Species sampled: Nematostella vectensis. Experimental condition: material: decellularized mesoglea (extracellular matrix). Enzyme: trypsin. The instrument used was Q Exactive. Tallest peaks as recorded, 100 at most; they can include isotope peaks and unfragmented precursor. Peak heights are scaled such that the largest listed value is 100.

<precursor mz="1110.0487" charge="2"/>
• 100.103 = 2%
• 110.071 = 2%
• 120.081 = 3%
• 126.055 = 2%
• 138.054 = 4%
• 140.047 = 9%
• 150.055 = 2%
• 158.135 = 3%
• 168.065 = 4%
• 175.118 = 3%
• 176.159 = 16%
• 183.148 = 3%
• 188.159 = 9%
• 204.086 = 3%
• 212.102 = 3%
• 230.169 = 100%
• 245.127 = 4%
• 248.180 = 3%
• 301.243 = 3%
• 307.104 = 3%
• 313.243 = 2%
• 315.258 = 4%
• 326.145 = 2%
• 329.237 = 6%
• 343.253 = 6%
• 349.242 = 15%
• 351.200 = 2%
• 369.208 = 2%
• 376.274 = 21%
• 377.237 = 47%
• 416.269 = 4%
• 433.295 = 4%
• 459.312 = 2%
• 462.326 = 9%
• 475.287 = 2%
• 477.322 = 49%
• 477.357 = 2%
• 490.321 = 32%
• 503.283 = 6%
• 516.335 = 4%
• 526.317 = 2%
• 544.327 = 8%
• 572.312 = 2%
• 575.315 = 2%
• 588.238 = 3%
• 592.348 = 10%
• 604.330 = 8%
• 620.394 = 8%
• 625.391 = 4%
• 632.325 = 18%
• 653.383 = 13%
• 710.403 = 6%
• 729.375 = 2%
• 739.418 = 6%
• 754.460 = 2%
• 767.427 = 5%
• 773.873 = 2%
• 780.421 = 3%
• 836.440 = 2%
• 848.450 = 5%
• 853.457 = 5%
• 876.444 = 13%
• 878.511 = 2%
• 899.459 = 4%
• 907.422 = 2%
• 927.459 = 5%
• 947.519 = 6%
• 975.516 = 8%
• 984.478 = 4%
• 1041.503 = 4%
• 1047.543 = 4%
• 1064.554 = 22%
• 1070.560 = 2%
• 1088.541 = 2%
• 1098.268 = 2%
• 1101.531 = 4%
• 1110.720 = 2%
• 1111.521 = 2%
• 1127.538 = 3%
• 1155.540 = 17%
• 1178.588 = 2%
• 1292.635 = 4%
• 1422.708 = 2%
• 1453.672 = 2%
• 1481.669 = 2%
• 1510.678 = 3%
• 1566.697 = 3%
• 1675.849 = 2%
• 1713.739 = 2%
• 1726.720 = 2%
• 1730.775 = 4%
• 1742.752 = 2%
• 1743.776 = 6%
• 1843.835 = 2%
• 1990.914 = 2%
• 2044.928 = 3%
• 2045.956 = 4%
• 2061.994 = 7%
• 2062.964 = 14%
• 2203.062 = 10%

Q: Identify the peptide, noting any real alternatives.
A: (tmt)-FIYGGC(cam)GGNPNNFDTK(tmt)
How sure: 0.99
Other contenders: none

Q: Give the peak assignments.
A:
ion	m/z
imm(F)	120.081
int(NP)	212.102
cleaved tag	230.169
int(NPN)	326.145
a1	349.242
y1	376.274
b1	377.237
y2-H2O	459.312
a2	462.326
y2	477.322
b2	490.321
y3-NH3	575.315
int(PNNFD)	588.238
y3	592.348
a3	625.391
b3	653.383
b4	710.403
y4	739.418
b5	767.427
y5-NH3	836.440
y5	853.457
a6	899.459
b6	927.459
b7	984.478
b8	1041.503
y7	1064.554
parent-NH3^2	1101.531
b9	1155.540
y8	1178.588
y10	1292.635
y13	1566.697
b15	1843.835

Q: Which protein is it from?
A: BPTI/Kunitz inhibitor domain-containing protein (NEMVEDRAFT_v1g136072, A7SX08), residues 30 to 45.

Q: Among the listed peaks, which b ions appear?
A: b1, b2, b3, b4, b5, b6, b7, b8, b9 and b15.